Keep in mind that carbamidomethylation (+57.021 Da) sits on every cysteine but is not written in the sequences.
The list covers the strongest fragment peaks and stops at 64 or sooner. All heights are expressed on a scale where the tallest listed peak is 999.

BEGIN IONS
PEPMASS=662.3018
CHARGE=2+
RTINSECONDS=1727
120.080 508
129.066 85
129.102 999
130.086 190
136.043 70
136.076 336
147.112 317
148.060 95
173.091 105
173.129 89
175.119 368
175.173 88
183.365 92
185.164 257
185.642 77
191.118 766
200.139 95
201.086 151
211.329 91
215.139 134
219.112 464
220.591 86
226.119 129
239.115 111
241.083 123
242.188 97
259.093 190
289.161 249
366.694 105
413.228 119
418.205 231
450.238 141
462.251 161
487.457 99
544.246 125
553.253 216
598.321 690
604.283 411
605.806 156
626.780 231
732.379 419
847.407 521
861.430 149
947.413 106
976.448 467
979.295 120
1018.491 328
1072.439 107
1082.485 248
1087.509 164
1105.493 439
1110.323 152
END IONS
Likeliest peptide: AFEEDKWEGGR
P(correct): 0.99
Runners-up: nothing close
Chemical formula: C58H82N16O20
Monoisotopic mass: 1322.5891 Da
Precursor mass error: -0.1 ppm
Bonds covered: 9 of 10
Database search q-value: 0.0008
Measured neutral mass: 1322.589 Da
Peak labels: 175.119 y1, 289.161 y3, 418.205 y4, 604.283 y5, 732.379 y6, 366.694 y6 2+, 847.407 y7, 976.448 y8, 1105.493 y9, 553.253 y9 2+, 626.780 y10 2+, 219.112 b2, 544.246 y9-H2O 2+, 191.118 a2, 241.083 internal EE-H2O, 259.093 internal EE, 120.080 immonium F

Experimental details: Conditions of this sample: organism: Dichocoenia stokesii; material: coral nubbin (tissue with skeleton). Proteolysis: trypsin. Instrument | Orbitrap Fusion Lumos.